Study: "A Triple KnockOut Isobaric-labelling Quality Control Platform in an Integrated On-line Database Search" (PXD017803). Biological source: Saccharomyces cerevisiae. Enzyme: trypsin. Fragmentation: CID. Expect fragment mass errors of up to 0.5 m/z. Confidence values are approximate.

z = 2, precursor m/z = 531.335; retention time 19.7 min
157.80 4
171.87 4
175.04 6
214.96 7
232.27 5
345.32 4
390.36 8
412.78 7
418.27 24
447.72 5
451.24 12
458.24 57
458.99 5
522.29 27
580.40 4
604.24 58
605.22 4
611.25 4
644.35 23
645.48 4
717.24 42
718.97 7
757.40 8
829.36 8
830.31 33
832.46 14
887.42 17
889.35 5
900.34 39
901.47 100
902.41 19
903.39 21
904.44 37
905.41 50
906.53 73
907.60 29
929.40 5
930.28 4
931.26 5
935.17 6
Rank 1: [+304.2054]-LGELIGR, very high, 98%
PTMs: an iTRAQ 8-plex tag on the N-terminus
Monoisotopic mass: 1060.6547 Da
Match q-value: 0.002
From protein: Argininosuccinate lyase (ARG4, P04076)
Residues the ladder does not order: G2-E3
Fragment ions:
- 175.04: y1
- 232.27: y2
- 345.32: y3
- 458.24: y4
- 644.35: y6
- 418.27: b1
- 604.24: b3
- 717.24: b4
- 830.31: b5
- 887.42: b6
- 214.96: y2-NH3
- 390.36: a1
- 522.29: precursor-H2O 2+
- 605.22: b3 isotope
- 645.48: y6 isotope